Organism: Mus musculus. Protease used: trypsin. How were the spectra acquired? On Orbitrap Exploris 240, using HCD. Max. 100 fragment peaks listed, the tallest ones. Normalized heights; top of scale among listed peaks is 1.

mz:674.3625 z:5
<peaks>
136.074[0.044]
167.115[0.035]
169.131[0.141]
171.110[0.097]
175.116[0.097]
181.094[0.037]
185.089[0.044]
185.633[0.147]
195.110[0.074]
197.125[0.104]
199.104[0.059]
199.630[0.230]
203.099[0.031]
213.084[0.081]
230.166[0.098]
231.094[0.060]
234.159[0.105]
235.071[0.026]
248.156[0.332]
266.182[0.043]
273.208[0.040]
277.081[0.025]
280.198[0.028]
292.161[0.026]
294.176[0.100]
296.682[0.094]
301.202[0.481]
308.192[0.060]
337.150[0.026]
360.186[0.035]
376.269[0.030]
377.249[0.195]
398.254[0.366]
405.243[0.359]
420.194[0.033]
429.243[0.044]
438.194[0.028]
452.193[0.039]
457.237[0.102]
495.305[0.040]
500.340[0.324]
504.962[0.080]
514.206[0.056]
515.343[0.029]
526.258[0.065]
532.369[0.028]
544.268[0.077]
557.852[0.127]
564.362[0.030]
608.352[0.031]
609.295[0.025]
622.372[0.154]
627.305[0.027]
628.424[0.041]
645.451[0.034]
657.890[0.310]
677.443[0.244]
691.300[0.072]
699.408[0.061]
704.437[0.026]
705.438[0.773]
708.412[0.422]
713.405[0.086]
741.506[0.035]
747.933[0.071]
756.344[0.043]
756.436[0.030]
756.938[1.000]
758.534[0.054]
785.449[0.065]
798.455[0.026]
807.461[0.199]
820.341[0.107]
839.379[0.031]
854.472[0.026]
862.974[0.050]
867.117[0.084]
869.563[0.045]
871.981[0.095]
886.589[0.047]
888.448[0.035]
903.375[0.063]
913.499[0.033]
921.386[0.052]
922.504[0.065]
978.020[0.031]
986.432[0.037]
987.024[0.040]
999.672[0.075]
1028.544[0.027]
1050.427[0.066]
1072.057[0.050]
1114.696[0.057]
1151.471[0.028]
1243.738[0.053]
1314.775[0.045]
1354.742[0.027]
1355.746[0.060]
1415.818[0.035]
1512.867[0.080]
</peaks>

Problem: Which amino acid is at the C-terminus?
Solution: Arginine [R].

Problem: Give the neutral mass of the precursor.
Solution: First m/z − 1.00728, then × 5: 3366.776 Da.

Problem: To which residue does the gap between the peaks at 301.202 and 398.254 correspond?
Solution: gap=97.052; residue=proline (P); residue mass=97.053

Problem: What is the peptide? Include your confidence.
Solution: [TMT6plex]-APPPLPPVYSM[Oxidation]ETETPTAEDIQLLK[TMT6plex]R
Probability: 99%

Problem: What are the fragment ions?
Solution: {"imm(Y)": 136.07, "internal-PP-CO": 167.12, "internal-PV-CO": 169.13, "internal-TP-CO": 171.11, "y1": 175.12, "internal-TP-H2O": 181.09, "internal-PP": 195.11, "internal-PV": 197.13, "internal-TP": 199.10, "internal-ET-CO": 203.10, "internal-ET-H2O": 213.08, "intact tag": 230.17, "internal-ET": 231.09, "internal-SM[Oxidation]": 235.07, "a1": 273.21, "internal-M[Oxidation]E": 277.08, "internal-PPP": 292.16, "internal-PPV": 294.18, "b1": 301.20, "internal-PPL": 308.19, "internal-PVY": 360.19, "b2": 398.25, "internal-PPPL": 405.24, "internal-PPVY": 457.24, "b3": 495.31, "y6²⁺": 500.34, "y11³⁺": 504.96, "internal-PTAED": 514.21, "y2-NH3": 515.34, "y2": 532.37, "internal-PPVYS": 544.27, "y7²⁺": 557.85, "y8²⁺": 622.37, "y3-NH3": 628.42, "y3": 645.45, "y9²⁺": 657.89, "a5": 677.44, "internal-PPVYSM[Oxidation]": 691.30, "y10-H2O²⁺": 699.41, "b5": 705.44, "y10²⁺": 708.41, "y4-NH3": 741.51, "y11-H2O²⁺": 747.93, "y11²⁺": 756.94, "y4": 758.53, "y12-H2O²⁺": 798.46, "y12²⁺": 807.46, "y13-H2O²⁺": 862.97, "y5-NH3": 869.56, "y13²⁺": 871.98, "y5": 886.59, "y21³⁺": 888.45, "y14-H2O²⁺": 913.50, "y14²⁺": 922.50, "y15-H2O²⁺": 978.02, "y15²⁺": 987.02, "y6": 999.67, "y7": 1114.70, "y8": 1243.74, "y9": 1314.78, "y10": 1415.82, "y11": 1512.87}

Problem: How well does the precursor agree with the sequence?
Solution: Expected m/z 674.3703; deviation -11.6 ppm.